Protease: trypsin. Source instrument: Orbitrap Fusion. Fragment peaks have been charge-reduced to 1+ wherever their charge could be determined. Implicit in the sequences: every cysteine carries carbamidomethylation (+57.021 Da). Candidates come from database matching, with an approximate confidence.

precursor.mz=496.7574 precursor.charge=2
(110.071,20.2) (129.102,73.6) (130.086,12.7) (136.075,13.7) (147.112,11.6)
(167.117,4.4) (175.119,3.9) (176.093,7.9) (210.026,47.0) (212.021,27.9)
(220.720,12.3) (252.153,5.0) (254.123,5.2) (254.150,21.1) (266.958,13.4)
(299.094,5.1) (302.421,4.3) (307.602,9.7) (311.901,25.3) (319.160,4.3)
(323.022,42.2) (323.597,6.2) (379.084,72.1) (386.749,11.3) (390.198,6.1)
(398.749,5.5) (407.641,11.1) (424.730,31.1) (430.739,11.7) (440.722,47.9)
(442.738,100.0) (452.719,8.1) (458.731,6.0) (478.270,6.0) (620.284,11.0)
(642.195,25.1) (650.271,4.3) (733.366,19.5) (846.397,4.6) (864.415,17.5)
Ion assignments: 147.112 (y1) | 319.160 (y3) | 390.198 (y4) | 620.284 (y6) | 733.366 (y7) | 864.415 (y8) | 846.397 (b8) | 129.102 (y1-H2O) | 130.086 (y1-NH3)
Putative IDs:
1. KMITEAGDK | 90%
Formula: C41H73N11O15S
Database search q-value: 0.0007
Precursor neutral mass: 991.500 Da